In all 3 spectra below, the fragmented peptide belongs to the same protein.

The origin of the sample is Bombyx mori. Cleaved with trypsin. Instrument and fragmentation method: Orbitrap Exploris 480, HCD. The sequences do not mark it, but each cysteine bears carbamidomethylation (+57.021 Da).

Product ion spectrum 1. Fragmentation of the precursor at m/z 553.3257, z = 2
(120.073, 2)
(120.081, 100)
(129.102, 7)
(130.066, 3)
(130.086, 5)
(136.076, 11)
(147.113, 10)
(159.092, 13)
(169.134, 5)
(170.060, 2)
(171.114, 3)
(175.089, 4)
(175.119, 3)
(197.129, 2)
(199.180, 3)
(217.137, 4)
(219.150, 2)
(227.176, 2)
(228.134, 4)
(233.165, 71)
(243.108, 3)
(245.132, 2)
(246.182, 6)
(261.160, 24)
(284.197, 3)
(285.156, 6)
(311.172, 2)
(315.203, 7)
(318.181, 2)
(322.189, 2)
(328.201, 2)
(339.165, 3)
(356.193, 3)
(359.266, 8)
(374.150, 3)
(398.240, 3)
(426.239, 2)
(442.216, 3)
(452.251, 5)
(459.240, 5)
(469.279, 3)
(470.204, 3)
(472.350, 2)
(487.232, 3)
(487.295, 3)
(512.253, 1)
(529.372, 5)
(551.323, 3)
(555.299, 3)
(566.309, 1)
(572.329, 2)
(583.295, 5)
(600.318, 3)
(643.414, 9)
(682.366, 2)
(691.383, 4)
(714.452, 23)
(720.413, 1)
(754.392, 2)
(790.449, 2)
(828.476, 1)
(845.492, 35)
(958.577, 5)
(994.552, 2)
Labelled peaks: 147.113 = y1 +K; 246.182 = y2 +V; 359.266 = y3 +L; 472.350 = y4 +L; 529.372 = y5 +G; 643.414 = y6 +N; 714.452 = y7 +A; 845.492 = y8 +M; 958.577 = y9 +L; 261.160 = b2 +FL; 129.102 = y1-H2O; 130.086 = y1-NH3; 233.165 = a2; 171.114 = internal-GL; 199.180 = internal-LL-CO; 217.137 = internal-LM-CO; 227.176 = internal-LL; 243.108 = internal-ANG; 245.132 = internal-LM; 284.197 = internal-GLL; 285.156 = internal-NGL; 356.193 = internal-ANGL; 374.150 = internal-MANG; 398.240 = internal-NGLL; 120.081 = immonium F
Peptide call: FLMANGLLVK (prob. 0.99)

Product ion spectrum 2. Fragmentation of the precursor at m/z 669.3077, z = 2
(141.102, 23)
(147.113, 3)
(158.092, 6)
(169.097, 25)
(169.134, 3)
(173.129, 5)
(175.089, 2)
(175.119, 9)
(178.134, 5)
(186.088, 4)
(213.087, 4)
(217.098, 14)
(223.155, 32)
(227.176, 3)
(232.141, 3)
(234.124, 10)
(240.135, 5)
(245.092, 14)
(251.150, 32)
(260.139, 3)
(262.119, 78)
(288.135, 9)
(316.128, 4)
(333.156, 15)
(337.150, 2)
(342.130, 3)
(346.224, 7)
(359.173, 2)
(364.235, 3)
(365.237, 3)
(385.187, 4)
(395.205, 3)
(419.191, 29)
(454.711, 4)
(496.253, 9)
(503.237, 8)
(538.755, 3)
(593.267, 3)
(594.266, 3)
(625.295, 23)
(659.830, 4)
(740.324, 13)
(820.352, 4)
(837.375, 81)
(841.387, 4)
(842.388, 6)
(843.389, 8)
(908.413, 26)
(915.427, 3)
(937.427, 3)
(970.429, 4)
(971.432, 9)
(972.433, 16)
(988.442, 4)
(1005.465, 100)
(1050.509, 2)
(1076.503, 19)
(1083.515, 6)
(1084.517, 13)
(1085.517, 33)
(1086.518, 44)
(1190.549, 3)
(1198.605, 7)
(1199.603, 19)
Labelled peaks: 175.119 = y1 +R; 232.141 = y2 +G; 395.205 = y3 +Y; 496.253 = y4 +T; 625.295 = y5 +E; 740.324 = y6 +D; 837.375 = y7 +P; 419.191 = y7 2+; 908.413 = y8 +A; 454.711 = y8 2+; 1005.465 = y9 +P; 503.237 = y9 2+; 1076.503 = y10 +A; 538.755 = y10 2+; 1190.549 = y11 +N; 262.119 = b2 +FN; 333.156 = b3 +A; 158.092 = y1-NH3; 820.352 = y7-NH3; 988.442 = y9-NH3; 245.092 = b2-NH3; 316.128 = b3-NH3; 234.124 = a2; 141.102 = internal-AP-CO; 169.097 = internal-AP; 186.088 = internal-NA; 213.087 = internal-PD; 240.135 = internal-APA; 342.130 = internal-PDE
Peptide call: FNAPAPDETYGR (prob. 0.99)

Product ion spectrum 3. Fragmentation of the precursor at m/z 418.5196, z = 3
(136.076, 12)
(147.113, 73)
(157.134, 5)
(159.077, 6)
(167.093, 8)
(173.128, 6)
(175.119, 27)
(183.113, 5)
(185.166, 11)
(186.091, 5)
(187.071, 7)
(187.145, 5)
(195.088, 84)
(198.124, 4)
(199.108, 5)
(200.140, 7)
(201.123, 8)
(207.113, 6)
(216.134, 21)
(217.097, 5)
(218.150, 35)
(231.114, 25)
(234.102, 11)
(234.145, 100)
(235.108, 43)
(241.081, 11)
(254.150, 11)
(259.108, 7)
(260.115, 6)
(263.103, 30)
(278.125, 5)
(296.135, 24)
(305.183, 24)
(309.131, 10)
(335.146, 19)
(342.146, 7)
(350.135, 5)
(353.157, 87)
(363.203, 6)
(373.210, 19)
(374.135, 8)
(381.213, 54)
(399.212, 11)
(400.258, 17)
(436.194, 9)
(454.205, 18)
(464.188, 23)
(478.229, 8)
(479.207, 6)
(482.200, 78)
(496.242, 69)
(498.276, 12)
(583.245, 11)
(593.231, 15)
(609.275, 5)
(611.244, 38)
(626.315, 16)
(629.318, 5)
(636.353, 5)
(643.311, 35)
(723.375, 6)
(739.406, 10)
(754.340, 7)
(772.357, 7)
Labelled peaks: 147.113 = y1 +K; 234.145 = y2 +S; 381.213 = y3 +F; 496.242 = y4 +D; 643.311 = y5 +F; 772.357 = y6 +E; 195.088 = b2 +HG; 296.135 = b3 +T; 353.157 = b4 +G; 482.200 = b5 +E; 611.244 = b6 +E; 216.134 = y2-H2O; 363.203 = y3-H2O; 478.229 = y4-H2O; 754.340 = y6-H2O; 278.125 = b3-H2O; 335.146 = b4-H2O; 464.188 = b5-H2O; 593.231 = b6-H2O; 167.093 = a2; 454.205 = a5; 583.245 = a6; 159.077 = internal-GT; 187.071 = internal-GE; 207.113 = internal-FS-CO; 217.097 = internal-FS-H2O; 235.108 = internal-FS; 263.103 = internal-FD; 350.135 = internal-DFS
Peptide call: HGTGEEFDFSK (prob. 0.99)

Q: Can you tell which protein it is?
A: Rab GDP dissociation inhibitor (101738804, A0A8R2ANU0).

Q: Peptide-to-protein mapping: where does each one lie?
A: FNAPAPDETYGR (56-67), FLMANGLLVK (79-88), HGTGEEFDFSK (423-433).

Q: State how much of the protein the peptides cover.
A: In residues: 33 of 443, or 7%.